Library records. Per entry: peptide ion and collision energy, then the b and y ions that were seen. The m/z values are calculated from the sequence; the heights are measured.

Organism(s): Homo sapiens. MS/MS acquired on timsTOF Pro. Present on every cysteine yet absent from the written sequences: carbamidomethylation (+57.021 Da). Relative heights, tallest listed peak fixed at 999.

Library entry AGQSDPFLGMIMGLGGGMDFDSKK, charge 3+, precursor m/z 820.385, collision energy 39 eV
257.1244;518 b3
344.1565;681 b4
362.2398;584 y3
459.1834;570 b5
521.2371;999 y10++
556.2361;674 b6
577.7792;836 y11++
624.3351;281 y5
703.3046;592 b7
728.3522;725 y14++
739.3621;281 y6
816.3887;851 b8
873.4101;570 b9
878.9252;518 y17++
927.4241;318 y8
952.4594;548 y18++
984.4455;348 y9
1000.9858;459 y19++
1041.4669;807 y10
1102.0153;355 y21++
1154.5510;466 y11
1211.5725;414 y12
1342.6130;385 y13
1643.7590;185 y16

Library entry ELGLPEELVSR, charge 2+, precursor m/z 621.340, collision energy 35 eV
243.1339;502 b2
300.1554;406 b3
413.2395;282 b4
603.3461;363 y5
732.3887;258 y6
829.4414;999 y7
942.5255;229 y8
999.5469;249 y9

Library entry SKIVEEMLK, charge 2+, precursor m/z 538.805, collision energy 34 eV
216.1343;828 b2
260.1969;999 y2
329.2183;790 b3
391.2374;885 y3
520.2800;799 y4
649.3225;514 y5
686.3719;314 b6
748.3909;942 y6
817.4124;704 b7
861.4750;400 y7
930.4965;961 b8

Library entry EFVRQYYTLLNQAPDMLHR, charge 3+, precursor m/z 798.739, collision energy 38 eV
420.2133;643 y7++
544.2640;391 b8++
556.3024;999 y4
600.8060;768 b9++
657.3481;559 b10++
768.3821;384 y6
778.3988;573 b12++
823.4097;559 b6
839.4193;370 y7
967.4778;356 y8
986.4730;84 b7
1081.5208;77 y9
1087.5208;489 b8
1200.6047;203 b9
1313.6888;370 b10

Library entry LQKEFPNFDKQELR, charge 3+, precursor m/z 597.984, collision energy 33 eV
288.2030;706 y2
372.2080;335 b6++
525.2723;528 y8++
545.3042;811 y4
560.2771;738 b9++
573.7988;622 y9++
646.3559;586 b5
647.3329;492 y10++
673.3992;643 y5
711.8542;523 y11++
743.4086;199 b6
775.9017;915 y12++
788.4261;377 y6
839.9310;350 y13++
857.4516;199 b7
935.4945;999 y7
1049.5375;235 y8
1146.5902;314 y9

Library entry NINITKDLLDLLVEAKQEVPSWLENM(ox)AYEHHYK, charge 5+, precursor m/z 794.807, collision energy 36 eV
357.1719;410 y5++
556.3090;118 b5
570.8166;552 b10++
584.2939;310 y4
713.3365;242 y5
799.4308;459 b7
818.8643;999 y12++
862.3803;372 y13++
876.3999;447 y6
910.9067;254 y14++
912.5149;230 b8
947.4370;316 y7
1026.0728;583 b18++
1075.6069;360 b19++
1140.6259;403 b10
1153.0389;664 y18++
1167.6494;136 b21++
1188.5575;136 y19++
1253.7100;273 b11
1302.6130;434 y21++
1450.6420;639 y11

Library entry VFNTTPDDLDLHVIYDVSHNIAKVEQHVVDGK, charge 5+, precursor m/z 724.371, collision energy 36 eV
247.1441;555 b2
319.1612;703 y3
418.2296;814 y4
462.2347;481 b4
654.3569;675 y6
782.4155;555 y7
787.4259;897 y14++
830.9419;305 y15++
937.9896;999 y17++
1019.5212;731 y18++
1076.0632;583 y19++
1209.6586;416 y11

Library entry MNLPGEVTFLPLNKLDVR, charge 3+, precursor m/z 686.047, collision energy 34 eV
274.1874;666 y2
359.1747;503 b3
477.7902;747 y8++
534.3322;690 y9++
607.8664;772 y10++
630.3933;674 y5
744.4363;276 y6
800.9565;707 y14++
849.4829;999 y15++
857.5203;406 y7
954.5731;901 y8
1067.6571;300 y9
1214.7256;447 y10
1315.7732;463 y11

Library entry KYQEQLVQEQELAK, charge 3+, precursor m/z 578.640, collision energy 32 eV
331.2340;999 y3
549.2667;272 b4
588.3351;204 y5
677.3253;590 b5
717.3777;420 y6
790.4094;511 b6
845.4363;534 y7
944.5048;318 y8

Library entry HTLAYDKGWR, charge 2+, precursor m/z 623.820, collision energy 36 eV
546.3147;999 y4
661.3416;512 y5
701.3253;621 b6
895.4421;439 y7
1008.5261;743 y8
1109.5739;719 y9